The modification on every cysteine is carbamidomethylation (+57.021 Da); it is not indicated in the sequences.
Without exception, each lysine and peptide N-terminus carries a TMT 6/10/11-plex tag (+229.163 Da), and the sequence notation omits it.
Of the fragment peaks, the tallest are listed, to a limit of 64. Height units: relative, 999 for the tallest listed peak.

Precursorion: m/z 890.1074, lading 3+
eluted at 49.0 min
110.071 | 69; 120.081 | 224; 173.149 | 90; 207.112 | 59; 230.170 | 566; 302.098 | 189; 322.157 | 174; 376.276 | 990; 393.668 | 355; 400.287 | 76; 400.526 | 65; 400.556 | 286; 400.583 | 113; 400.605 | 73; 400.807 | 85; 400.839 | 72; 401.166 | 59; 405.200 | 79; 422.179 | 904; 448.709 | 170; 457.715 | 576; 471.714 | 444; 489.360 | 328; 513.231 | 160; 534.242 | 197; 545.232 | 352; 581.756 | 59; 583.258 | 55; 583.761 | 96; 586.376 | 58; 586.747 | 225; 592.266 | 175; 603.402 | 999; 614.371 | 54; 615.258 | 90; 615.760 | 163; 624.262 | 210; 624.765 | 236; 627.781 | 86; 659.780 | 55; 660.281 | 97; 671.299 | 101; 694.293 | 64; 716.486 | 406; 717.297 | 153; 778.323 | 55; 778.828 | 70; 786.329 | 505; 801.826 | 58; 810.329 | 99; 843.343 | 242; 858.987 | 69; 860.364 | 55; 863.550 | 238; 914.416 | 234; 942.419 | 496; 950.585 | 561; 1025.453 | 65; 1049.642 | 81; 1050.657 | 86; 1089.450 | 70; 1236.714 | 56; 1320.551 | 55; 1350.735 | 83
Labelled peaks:
376.276: y1 +K
489.360: y2 +I
603.402: y3 +N
716.486: y4 +I
863.550: y5 +F
950.585: y6 +S
624.765: b9++
660.281: b10++ +A
717.297: b11++ +N
810.329: b13++ +GE
586.376: y3-NH3
615.760: b9-H2O++
801.826: b13-NH3++
110.071: H immonium
120.081: F immonium
230.170: intact tag
Putative peptide: CEHDGVM[+31.9898]TGANGEVSFINIK - good, 85%
PTMs: dioxidation on M7 | Theoretical neutral mass: 2667.3038 Da | Precursor mass error: -1.3 ppm | Share of listed intensity explained: 39% | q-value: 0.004 | Precursor neutral mass: 2667.300 Da

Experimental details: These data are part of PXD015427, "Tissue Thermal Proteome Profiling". The sample was taken from Rattus norvegicus. The digest was prepared with trypsin. MS/MS on Q Exactive, fragmentation by HCD.